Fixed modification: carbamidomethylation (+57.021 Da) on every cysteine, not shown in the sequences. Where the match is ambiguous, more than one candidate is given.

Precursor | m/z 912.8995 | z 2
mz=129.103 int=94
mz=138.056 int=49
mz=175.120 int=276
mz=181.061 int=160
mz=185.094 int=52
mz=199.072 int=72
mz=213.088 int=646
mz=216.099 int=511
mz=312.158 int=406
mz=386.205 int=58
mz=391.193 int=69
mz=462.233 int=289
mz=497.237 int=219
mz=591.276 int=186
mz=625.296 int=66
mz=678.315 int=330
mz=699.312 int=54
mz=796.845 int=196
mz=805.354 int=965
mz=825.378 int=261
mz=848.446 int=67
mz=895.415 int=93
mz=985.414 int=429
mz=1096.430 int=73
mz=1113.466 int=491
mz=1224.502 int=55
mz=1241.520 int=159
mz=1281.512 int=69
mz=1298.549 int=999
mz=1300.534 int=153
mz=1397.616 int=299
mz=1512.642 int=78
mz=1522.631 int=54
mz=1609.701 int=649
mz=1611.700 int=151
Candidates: {"SQPDVGQQCFSEASER": 0.99}
Theoretical neutral mass: 1823.7744 Da | Precursor error: +5.5 ppm | Share of listed intensity explained: 89% | Cleavages seen: 13 of 15 | Measured neutral mass: 1823.784 Da | Order taken from the database: S1-Q2, S14-E15
Identified fragments: [(1298.55, "y11"), (805.35, "y14++"), (1609.70, "y14"), (213.09, "internal PD"), (216.10, "b2"), (1113.47, "y9"), (985.41, "y8"), (312.16, "internal PDV"), (678.32, "y6"), (1397.62, "y12"), (462.23, "y4"), (175.12, "y1"), (825.38, "y7"), (497.24, "internal PDVGQ"), (796.85, "y14-NH3++"), (591.28, "y5"), (1241.52, "y10"), (1512.64, "y13"), (199.07, "b2-NH3"), (1281.51, "y11-NH3"), (391.19, "y3"), (625.30, "internal PDVGQQ"), (1224.50, "y10-NH3"), (699.31, "y12++"), (185.09, "internal PD-CO")]

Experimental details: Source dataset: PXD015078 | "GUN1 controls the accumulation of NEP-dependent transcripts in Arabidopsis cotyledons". Origin (species): Arabidopsis thaliana. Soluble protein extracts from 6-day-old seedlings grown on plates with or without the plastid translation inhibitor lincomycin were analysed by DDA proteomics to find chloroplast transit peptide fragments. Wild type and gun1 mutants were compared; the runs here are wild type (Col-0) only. enzyme=trypsin. The mass spectrometer used for acquisition was Q Exactive.